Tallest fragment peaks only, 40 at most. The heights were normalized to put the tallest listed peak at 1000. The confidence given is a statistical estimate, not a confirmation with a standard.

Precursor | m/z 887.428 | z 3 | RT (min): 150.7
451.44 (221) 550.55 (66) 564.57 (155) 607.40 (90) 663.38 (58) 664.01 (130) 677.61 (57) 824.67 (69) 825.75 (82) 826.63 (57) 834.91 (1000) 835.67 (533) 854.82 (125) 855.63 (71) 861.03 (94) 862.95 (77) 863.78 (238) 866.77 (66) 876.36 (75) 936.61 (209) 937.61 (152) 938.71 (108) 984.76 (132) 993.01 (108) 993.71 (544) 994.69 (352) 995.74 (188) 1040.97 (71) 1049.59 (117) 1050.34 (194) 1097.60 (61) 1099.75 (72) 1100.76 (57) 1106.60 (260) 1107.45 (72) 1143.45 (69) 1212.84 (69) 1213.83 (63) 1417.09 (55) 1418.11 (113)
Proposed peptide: [+304.2071]-GC[+57.0215]FSDLDLIDNLGPAM[+15.9949]MLSDR
Posterior probability: 50%
Not ruled out: [+304.2071]-GC[+57.0215]FSDLDLIDNLGPAMM[+15.9949]LSDR - 40%
Assignments for the first candidate: b(7)^2 550.55, b(12)-H2O^2 825.75, b(12)^2 834.91, b(13)^2 862.95, y(8) 936.61, y(8)+i 937.61, b(6) 984.76, y(9) 993.71, y(9)+i 994.69, b(7) 1099.75, b(7)+i 1100.76, y(10) 1106.60, y(10)+i 1107.45, b(8) 1212.84, b(8)+i 1213.83

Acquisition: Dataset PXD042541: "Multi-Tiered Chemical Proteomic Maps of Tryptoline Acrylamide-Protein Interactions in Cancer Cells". organism=Homo sapiens. Experimental condition: strain: Ramos; material: cells. The proteins had been digested by trypsin. These are CID spectra. Fragment masses are of low resolution, good to about 0.5 m/z.